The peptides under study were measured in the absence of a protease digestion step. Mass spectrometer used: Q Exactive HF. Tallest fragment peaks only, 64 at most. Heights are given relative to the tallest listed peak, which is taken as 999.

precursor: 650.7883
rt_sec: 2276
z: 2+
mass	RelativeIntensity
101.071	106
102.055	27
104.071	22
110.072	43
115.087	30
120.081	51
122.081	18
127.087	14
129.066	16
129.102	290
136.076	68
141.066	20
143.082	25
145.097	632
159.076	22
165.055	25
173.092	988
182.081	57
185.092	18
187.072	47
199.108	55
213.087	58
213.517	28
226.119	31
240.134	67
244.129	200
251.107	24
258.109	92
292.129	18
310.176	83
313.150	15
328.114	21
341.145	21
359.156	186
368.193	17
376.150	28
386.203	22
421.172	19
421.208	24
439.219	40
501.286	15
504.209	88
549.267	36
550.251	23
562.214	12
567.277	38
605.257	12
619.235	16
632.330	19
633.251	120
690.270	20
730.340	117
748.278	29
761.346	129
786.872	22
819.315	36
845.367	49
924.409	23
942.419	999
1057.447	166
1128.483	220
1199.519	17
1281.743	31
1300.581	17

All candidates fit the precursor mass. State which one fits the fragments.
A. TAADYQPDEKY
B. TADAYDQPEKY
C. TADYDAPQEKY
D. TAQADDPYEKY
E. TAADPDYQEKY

TAADPDYQEKY, labeled E.

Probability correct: 99%
Assignments:
  182.081 y1
  310.176 y2
  439.219 y3
  567.277 y4
  730.340 y5
  845.367 y6
  942.419 y7
  1057.447 y8
  1128.483 y9
  1199.519 y10
  173.092 b2
  244.129 b3
  359.156 b4
  421.208 y3-H2O
  549.267 y4-H2O
  550.251 y4-NH3
  924.409 y7-H2O
  226.119 b3-H2O
  341.145 b4-H2O
  145.097 a2
  115.087 internal AA-CO
  143.082 internal AA
  159.076 internal AD-CO
  185.092 internal DP-CO
  187.072 internal AD
  213.087 internal DP
  258.109 internal QE
  292.129 internal YQ
  328.114 internal DPD
  368.193 internal QEK-H2O
  376.150 internal PDY
  386.203 internal QEK
  421.172 internal YQE
  504.209 internal PDYQ
  633.251 internal PDYQE
  761.346 internal PDYQEK
  101.071 imm. Q
  102.055 imm. E
  136.076 imm. Y